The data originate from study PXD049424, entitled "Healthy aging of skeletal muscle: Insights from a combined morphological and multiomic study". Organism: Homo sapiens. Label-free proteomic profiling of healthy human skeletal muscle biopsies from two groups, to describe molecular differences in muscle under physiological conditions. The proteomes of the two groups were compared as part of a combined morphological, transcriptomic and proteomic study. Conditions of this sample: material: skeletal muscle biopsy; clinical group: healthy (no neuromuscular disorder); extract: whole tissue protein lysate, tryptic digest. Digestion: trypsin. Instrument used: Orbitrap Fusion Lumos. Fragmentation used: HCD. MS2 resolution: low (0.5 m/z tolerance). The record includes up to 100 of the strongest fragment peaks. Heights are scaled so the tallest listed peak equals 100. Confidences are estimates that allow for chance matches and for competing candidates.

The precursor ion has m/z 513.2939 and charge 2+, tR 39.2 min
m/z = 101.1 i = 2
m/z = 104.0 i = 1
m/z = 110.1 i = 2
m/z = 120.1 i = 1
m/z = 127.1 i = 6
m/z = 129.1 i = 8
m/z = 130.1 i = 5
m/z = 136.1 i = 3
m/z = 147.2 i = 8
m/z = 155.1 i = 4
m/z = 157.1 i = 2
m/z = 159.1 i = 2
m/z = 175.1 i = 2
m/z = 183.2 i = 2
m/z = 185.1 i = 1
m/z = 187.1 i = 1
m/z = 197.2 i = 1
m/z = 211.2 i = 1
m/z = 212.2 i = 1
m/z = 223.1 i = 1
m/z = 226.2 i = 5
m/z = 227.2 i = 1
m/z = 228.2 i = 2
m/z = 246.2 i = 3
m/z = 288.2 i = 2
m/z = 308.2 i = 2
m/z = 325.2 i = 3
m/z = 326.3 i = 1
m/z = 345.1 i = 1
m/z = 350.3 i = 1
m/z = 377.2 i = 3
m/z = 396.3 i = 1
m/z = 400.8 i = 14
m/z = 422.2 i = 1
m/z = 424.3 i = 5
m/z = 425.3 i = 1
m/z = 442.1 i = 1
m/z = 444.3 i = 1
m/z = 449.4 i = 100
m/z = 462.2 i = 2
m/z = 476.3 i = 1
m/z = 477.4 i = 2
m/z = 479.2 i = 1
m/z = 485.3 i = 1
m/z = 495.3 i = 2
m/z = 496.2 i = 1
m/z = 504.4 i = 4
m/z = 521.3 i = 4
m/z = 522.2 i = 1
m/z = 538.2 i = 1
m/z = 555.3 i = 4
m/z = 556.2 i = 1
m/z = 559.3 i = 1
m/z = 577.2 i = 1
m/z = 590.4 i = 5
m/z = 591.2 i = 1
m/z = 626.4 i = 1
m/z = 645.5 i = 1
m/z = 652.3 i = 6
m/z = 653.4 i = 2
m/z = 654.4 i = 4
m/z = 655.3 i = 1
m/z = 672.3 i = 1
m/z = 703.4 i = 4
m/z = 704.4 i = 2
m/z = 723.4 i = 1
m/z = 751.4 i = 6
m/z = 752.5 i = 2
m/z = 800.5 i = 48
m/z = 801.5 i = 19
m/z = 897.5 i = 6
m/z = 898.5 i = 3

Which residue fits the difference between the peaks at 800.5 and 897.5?
A difference of 97.0 is observed; it matches proline (P), residue mass 97.1.

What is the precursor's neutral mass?
It is 1024.573 Da, since (m/z − 1.00728) × 2 gives that value.

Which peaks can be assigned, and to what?
147.2 = y1 +K, 246.2 = y2 +V, 377.2 = y3 +M, 590.4 = y5 +NV, 703.4 = y6 +I, 800.5 = y7 +P, 400.8 = y7²⁺, 897.5 = y8 +P, 449.4 = y8²⁺, 226.2 = b3 +AGP, 129.1 = b2 or y1-H2O, 504.4 = p-H2O²⁺, 591.2 = y5 isotope, 704.4 = y6 isotope, 801.5 = y7 isotope, 898.5 = y8 isotope

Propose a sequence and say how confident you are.
AGPPINVMVK (prob. 0.99)